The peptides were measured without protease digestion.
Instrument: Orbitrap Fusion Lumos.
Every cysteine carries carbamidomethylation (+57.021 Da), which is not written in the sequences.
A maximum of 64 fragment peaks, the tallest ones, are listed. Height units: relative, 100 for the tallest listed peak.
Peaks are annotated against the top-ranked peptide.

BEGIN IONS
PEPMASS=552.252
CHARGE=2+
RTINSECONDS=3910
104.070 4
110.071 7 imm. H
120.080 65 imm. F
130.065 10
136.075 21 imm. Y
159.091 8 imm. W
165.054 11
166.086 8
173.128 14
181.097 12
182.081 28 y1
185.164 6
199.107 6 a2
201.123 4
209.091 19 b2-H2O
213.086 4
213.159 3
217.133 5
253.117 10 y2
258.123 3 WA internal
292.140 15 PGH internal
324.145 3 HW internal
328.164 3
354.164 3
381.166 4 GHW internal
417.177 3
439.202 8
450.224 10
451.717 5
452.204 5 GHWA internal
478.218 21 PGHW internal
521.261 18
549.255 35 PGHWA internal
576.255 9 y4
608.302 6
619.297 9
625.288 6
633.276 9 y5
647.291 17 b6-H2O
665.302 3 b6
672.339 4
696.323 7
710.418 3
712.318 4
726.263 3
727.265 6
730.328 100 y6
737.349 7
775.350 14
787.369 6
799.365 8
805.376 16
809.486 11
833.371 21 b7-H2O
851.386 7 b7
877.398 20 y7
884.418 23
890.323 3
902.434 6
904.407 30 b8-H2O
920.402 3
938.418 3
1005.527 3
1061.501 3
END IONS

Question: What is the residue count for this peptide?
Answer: It contains 9 residues.

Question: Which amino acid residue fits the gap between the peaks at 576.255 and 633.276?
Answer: Observed 57.021, residue mass 57.021, matched to glycine (G).

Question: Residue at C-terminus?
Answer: Tyrosine, Y.

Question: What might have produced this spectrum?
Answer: EPFPGHWAY
Confidence in the match: confident